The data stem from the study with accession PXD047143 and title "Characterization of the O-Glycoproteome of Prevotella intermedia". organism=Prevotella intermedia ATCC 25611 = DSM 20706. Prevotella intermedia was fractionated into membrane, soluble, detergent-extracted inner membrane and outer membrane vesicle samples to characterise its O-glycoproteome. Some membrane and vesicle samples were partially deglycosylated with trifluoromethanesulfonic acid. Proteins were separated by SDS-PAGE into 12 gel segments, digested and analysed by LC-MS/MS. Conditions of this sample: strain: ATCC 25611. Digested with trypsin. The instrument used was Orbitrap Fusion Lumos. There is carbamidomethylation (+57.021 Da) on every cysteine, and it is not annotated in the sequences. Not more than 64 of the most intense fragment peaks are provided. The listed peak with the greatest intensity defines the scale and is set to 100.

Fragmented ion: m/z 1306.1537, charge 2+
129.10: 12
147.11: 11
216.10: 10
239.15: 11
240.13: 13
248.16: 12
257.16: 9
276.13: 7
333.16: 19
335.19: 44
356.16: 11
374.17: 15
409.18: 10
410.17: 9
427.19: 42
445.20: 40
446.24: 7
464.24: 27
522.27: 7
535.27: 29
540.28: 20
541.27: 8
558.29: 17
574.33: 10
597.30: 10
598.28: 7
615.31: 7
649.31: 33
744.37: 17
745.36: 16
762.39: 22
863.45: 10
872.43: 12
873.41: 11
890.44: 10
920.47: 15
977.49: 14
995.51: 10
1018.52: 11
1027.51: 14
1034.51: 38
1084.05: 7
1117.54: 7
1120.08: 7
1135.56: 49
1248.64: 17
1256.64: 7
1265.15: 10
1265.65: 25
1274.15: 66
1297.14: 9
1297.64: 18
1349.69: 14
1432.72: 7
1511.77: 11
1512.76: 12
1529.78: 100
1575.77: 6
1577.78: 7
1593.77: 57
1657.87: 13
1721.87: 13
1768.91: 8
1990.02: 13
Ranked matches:
* GTNTAIGFQKPM[Oxidation]TITGGGTLNAESTK	99%
Elemental formula: C110H183N31O40S
Intensity explained: 85%
Bond coverage: 19 of 25
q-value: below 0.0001
From protein: Peptidase (D2S45_08775, A0A425VMX0)
Species: Prevotella intermedia
Order not fixed by the main ion series: G1-T4, F8-Q9, P11-M12, T19-L20
Assigned peaks: 129.10 y1-H2O | 147.11 y1 | 216.10 internal TN | 248.16 y2 | 257.16 internal QK | 276.13 internal FQ | 333.16 internal GFQ | 335.19 y3 | 356.16 b4-H2O | 374.17 b4 | 427.19 b5-H2O | 445.20 b5 | 446.24 internal IGFQ | 464.24 y4 | 535.27 y5 | 540.28 b6-H2O | 541.27 b6-NH3 | 558.29 b6 | 597.30 b7-H2O | 598.28 b7-NH3 | 615.31 b7 | 649.31 y6 | 744.37 b8-H2O | 745.36 b8-NH3 | 863.45 y8 | 872.43 b9-H2O | 873.41 b9-NH3 | 890.44 b9 | 920.47 y9 | 977.49 y10 | 995.51 y20-CH4SO²⁺ | 1018.52 b10 | 1027.51 y20²⁺ | 1034.51 y11 | 1084.05 y21²⁺ | 1117.54 y12-H2O | 1135.56 y12 | 1248.64 y13 | 1274.15 precursor-CH4SO²⁺ | 1297.14 precursor-H2O²⁺ | 1297.64 precursor-NH3²⁺ | 1349.69 y14 | 1432.72 y15-CH4SO | 1529.78 y16-CH4SO | 1575.77 y16-H2O | 1593.77 y16 | 1657.87 y17-CH4SO | 1721.87 y17 | 1990.02 y20-CH4SO